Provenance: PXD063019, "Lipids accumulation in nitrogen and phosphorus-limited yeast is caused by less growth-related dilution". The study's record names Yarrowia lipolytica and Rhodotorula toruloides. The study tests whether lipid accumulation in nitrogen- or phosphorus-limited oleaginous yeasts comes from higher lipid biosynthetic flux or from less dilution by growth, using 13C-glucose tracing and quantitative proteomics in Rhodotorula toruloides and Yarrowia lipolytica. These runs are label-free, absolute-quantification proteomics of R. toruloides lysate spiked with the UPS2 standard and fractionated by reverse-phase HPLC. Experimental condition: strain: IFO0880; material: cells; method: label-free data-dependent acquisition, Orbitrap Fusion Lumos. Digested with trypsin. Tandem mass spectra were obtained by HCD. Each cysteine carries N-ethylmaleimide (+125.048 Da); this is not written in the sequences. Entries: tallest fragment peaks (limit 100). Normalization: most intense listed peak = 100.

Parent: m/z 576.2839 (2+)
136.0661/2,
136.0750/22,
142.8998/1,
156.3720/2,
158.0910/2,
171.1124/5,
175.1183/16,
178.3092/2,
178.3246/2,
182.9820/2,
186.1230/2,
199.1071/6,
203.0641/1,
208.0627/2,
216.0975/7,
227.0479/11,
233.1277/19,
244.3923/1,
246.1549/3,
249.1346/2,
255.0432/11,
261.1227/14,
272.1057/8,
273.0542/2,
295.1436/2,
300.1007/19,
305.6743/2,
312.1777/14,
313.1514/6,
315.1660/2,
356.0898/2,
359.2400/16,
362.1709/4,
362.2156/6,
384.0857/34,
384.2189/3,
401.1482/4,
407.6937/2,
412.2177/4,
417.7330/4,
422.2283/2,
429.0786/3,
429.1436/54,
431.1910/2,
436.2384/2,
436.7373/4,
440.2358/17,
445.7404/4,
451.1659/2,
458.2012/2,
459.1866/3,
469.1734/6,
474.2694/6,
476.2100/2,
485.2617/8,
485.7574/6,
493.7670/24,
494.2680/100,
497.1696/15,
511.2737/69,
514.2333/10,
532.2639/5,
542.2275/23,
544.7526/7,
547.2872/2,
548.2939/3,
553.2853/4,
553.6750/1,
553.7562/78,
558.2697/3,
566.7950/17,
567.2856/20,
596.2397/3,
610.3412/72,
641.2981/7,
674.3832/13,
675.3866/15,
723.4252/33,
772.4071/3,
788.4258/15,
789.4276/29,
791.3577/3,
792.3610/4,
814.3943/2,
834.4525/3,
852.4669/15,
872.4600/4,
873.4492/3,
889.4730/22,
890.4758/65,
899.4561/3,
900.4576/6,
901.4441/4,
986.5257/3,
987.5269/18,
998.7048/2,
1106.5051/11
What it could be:
- CAEIVAQHR (firm, 99%)
Mods: only the fixed ones
Monoisotopic mass: 1150.5553 Da
Error: -1.8 ppm
Share of listed intensity explained: 34%
Protein: BY PROTMAP: gi|472587456|gb|EMS24952.1| cytochrome c oxidase copper chaperone [Rhodosporidium toruloides NP11] gi|647398504|emb|CDR42520.1| RHTO0S07e00342g1_1 [Rhodosporidium toruloides] (FGENESH: predicted gene_12.10, A0A0K3CJY1)
Location: 82-90
Organism: Rhodotorula toruloides
Annotation: 158.0910 y1-NH3, 175.1183 y1, 272.1057 a2, 300.1007 b2, 305.6743 y5++, 312.1777 y2, 362.2156 y6++, 401.1482 a3, 417.7330 y7-H2O++, 422.2283 y3-H2O, 429.1436 b3, 440.2358 y3, 511.2737 y4, 514.2333 a4, 542.2275 b4, 610.3412 y5, 641.2981 b5, 723.4252 y6, 834.4525 y7-H2O, 852.4669 y7
Probably co-isolated: YPTNVTDIAR/2 at m/z 575.30, with 246.1549 y2, 261.1227 b2, 359.2400 y3, 362.1709 b3, 474.2694 y4, 476.2100 b4, 674.3832 y6, 788.4258 y7, 791.3577 b7, 889.4730 y8, 986.5257 y9